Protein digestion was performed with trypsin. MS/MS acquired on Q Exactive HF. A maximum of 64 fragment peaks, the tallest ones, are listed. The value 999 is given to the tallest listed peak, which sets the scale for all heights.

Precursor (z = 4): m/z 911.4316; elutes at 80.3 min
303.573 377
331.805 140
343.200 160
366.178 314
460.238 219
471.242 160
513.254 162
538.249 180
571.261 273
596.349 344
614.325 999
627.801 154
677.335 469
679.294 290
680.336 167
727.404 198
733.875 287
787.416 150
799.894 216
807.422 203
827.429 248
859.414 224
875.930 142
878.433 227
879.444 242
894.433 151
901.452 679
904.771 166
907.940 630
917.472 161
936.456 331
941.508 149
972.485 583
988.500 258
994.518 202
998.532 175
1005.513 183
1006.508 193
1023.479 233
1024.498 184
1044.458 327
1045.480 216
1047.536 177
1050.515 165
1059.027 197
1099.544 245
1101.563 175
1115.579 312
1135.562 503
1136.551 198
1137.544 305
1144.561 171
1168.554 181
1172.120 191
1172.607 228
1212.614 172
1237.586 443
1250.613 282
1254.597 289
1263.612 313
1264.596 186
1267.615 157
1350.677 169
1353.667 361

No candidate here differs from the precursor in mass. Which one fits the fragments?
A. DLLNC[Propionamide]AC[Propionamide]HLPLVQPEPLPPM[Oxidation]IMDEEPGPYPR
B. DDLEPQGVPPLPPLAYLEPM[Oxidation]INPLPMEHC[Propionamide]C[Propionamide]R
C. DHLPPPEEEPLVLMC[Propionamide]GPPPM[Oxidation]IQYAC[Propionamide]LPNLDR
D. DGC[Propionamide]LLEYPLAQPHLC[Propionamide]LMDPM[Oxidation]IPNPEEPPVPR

C = DHLPPPEEEPLVLMC[Propionamide]GPPPM[Oxidation]IQYAC[Propionamide]LPNLDR. Tally of matched b and y ions: 0 for A, 0 for B, 18 for C and 3 for D.

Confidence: 85%
Ion assignments:
ion	m/z
y5	614.33
y7	901.45
y15(2+)	907.94
y8	972.49
y9	1135.56
b12(2+)	677.34
b12	1353.67
y16(2+)	936.46
b9	1044.46
b3	366.18
y10	1263.61
int PPPEEE	679.29
b11	1254.60
b13(2+)	733.88
b10(2+)	571.26
y17(2+)	1023.48
y14(2+)	859.41
y19-18(2+)	1136.55
y6	727.40
y11-17(2+)	680.34
b11(2+)	627.80